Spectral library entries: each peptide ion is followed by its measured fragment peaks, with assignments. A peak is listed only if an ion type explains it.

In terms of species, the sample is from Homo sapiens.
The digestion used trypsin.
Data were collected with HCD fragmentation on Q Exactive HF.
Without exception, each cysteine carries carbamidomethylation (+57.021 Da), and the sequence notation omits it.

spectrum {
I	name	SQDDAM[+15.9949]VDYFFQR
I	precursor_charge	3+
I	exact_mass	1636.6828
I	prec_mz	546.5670
m/z,intensity,annotation
120.081,100.0,immonium F
136.076,50.7,immonium Y
175.119,74.8,y1
216.098,14.6,b2
303.178,14.9,y2
450.246,50.2,y3
517.191,11.2,b5
597.314,42.2,y4
875.404,29.8,y6
}
Posterior probability: 99%

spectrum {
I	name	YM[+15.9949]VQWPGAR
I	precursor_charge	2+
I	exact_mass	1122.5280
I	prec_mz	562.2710
m/z,intensity,annotation
136.076,82.5,immonium Y
155.082,17.2,internal PG
175.119,31.2,y1
228.135,9.3,internal VQ
247.108,29.2,b2-CH4SO
311.106,68.5,b2
346.175,9.2,b3-CH4SO
383.204,20.2,y4-NH3
400.231,82.8,y4
410.179,15.1,b3
569.282,8.7,y5-NH3
586.309,56.4,y5
697.343,13.0,y6-NH3
714.368,58.7,y6
813.436,100.0,y7
}
Posterior probability: 99%

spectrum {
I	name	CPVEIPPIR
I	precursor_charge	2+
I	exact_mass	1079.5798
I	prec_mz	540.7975
m/z,intensity,annotation
175.119,37.6,y1
326.170,25.8,internal PVE
357.159,35.0,b3
482.311,100.0,y4
486.201,21.1,b4
531.793,29.7,precursor-H2O++
595.396,34.2,y5
724.436,43.7,y6
823.499,27.2,y7
}
Posterior probability: 99%

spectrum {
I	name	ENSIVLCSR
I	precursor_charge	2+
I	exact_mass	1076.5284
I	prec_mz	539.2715
m/z,intensity,annotation
102.056,9.1,a1
133.043,8.5,immonium C(cam)
173.129,29.2,internal SI-CO
175.119,31.5,y1
201.123,10.1,internal SI
226.082,32.0,b2-H2O
244.092,12.4,b2
262.150,23.2,y2
313.115,29.5,b3-H2O
331.125,12.4,b3
405.158,8.6,y3-NH3
422.183,27.3,y3
426.197,13.5,b4-H2O
535.266,73.4,y4
634.335,100.0,y5
747.418,14.9,y6
816.440,9.8,y7-H2O
834.451,27.9,y7
}
Posterior probability: 99%